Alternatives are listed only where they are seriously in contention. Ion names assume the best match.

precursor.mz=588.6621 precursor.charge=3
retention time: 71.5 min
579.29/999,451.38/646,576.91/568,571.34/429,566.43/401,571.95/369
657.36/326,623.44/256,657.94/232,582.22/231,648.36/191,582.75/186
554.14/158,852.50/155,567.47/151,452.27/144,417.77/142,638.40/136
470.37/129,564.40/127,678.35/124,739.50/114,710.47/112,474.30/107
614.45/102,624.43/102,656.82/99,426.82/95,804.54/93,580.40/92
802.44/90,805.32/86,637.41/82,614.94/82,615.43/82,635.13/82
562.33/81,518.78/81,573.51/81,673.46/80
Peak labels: 451.38 y1 +K[+304.2071]; 566.43 y2 +D; 623.44 y3 +G; 710.47 y4 +S; 638.40 b3 +[+304.2071]-GYL; 739.50 b4 +T; 852.50 b5 +L; 426.82 b5^2; 470.37 b6^2 +S; 571.34 b8^2 +DS; 657.36 b10^2 +GD; 582.75 parent-H2O^3; 452.27 y1+i; 567.47 y2+i; 624.43 y3+i
Proposed sequence: [+304.2071]-GYLTLSDSGDK[+304.2071], almost certain
Modified residues: a TMTpro tag on the N-terminus and a TMTpro tag on K11
Formula: C65[13C]14H128N14[15N]4O26
Theoretical neutral mass: 1762.9598 Da
Share of listed intensity explained: 43%
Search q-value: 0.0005
Order not shown by the fragments: G1-L3

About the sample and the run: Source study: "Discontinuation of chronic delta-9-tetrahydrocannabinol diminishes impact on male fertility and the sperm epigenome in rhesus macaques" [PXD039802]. Material from Macaca mulatta was analysed. The sample: run type: fraction series; material: seminal fluid; mixed conditions: pre-THC, moderate THC, heavy THC and post-discontinuation samples plus pooled reference. For digestion, trypsin was used. The data come from Orbitrap Fusion. Fragment masses are of low resolution, good to about 0.5 m/z.